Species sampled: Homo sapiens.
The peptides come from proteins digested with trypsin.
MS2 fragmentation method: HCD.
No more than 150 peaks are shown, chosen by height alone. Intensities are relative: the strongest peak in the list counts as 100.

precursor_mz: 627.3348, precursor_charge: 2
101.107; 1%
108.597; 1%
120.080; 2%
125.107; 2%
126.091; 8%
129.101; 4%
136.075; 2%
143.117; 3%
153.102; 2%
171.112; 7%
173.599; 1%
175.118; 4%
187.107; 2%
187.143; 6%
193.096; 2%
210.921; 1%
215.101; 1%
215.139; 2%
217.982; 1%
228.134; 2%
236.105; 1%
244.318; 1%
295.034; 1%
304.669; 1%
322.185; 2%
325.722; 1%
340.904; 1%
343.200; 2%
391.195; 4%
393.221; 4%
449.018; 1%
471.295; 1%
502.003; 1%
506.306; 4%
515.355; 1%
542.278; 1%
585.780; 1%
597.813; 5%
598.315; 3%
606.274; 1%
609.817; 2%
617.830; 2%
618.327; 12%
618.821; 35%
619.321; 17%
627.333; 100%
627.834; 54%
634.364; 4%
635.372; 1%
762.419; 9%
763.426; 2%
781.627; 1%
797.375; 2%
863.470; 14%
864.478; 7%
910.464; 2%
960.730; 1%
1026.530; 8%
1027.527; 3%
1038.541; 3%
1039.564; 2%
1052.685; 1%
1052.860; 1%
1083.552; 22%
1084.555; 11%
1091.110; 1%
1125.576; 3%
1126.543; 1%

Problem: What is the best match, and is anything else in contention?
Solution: (+42.01)-KGYTQQLAFR (prob. 99%)

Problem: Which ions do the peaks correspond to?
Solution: 101.107 (K immonium); 120.080 (F immonium); 136.075 (Y immonium); 143.117 (a(1)); 171.112 (b(1)); 175.118 (y(1)); 228.134 (b(2)); 322.185 (y(2)); 391.195 (b(3)); 393.221 (y(3)); 506.306 (y(4)); 542.278 (y(9)²⁺); 618.327 (parent-H2O²⁺); 618.821 (parent-NH3²⁺); 619.321 (parent-NH3²⁺ isotope); 627.333 (parent²⁺); 627.834 (parent²⁺ isotope); 634.364 (y(5)); 635.372 (y(5) isotope); 762.419 (y(6)); 763.426 (y(6) isotope); 863.470 (y(7)); 864.478 (y(7) isotope); 1026.530 (y(8)); 1027.527 (y(8) isotope); 1083.552 (y(9)); 1084.555 (y(9) isotope)

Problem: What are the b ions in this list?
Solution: b1, b2 and b3.

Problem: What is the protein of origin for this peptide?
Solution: Complement C3 (C3, P01024), residues 1051 to 1060.

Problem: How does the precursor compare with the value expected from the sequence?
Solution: The error is -1.1 ppm, given a calculated m/z of 627.3355.

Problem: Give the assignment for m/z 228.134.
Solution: m/z 228.134 represents b(2), namely the first 2 residues (KG), charge 1+.